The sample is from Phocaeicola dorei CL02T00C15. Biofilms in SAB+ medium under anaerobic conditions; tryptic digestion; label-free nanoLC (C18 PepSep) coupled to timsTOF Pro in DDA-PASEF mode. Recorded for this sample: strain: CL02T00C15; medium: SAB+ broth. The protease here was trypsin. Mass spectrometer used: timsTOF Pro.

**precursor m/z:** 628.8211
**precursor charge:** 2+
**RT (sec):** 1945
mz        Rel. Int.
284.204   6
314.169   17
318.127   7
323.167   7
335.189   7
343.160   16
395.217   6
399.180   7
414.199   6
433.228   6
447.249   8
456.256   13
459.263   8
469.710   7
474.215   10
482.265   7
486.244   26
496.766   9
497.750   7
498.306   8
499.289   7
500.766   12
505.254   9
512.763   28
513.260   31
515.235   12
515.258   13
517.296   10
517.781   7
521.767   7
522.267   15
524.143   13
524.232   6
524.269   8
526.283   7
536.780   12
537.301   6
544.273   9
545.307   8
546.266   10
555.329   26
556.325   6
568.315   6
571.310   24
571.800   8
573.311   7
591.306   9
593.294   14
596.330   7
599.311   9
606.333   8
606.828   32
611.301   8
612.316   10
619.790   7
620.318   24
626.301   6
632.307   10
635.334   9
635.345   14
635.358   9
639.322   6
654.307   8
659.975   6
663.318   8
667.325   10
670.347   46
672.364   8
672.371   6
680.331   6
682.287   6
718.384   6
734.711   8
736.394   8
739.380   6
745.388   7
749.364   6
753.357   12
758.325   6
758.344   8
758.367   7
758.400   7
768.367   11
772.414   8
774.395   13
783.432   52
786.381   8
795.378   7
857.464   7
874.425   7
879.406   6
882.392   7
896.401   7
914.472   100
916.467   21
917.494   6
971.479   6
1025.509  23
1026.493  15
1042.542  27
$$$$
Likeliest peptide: DVQMLDGHITK (secure)
Elemental formula: C53H89N15O18S
Monoisotopic mass: 1255.6231 Da
Error: +3.6 ppm
Residues whose order the peaks leave open: I9-K11
Assignments: 343.160 = b3, 498.306 = y4, 512.763 = y9-H2O(2+), 513.260 = y9-NH3(2+), 521.767 = y9(2+), 555.329 = y5, 571.310 = y10(2+), 620.318 = parent-NH3(2+), 670.347 = y6, 783.432 = y7, 896.401 = b8, 914.472 = y8, 1025.509 = y9-NH3, 1042.542 = y9